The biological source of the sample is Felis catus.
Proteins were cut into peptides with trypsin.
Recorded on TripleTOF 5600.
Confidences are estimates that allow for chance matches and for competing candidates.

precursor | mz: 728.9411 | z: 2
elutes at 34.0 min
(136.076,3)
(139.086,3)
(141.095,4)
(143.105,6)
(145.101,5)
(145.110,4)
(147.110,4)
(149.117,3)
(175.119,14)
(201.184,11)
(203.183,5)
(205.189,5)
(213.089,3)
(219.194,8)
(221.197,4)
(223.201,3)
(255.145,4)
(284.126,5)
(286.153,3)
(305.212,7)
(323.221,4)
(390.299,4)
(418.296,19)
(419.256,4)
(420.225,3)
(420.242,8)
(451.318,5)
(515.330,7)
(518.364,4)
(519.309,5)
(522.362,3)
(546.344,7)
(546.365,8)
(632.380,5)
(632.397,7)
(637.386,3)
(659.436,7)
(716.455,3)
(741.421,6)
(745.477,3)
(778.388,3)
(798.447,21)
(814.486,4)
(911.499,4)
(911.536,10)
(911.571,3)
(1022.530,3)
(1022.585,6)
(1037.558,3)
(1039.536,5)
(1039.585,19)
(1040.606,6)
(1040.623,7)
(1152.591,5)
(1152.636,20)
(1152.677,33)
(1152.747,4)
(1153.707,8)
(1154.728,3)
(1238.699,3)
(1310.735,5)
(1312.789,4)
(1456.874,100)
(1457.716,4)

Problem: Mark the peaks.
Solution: {"y(1)": 175.119, "y(4)": 515.330, "y(6)": 741.421, "y(7)": 798.447, "y(8)": 911.536, "y(9)": 1039.585, "b(1)": 418.296, "b(2)": 546.365, "b(3)": 659.436, "b(4)": 716.455, "b(8)": 1154.728, "y(2)-NH3": 286.153, "a(1)": 390.299, "a(2)": 518.364, "parent": 1456.874, "int(GPE)": 284.126, "cleaved tag": 305.212}

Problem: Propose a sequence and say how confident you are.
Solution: [+304.2054]-LQLGPEVLQR [0.99]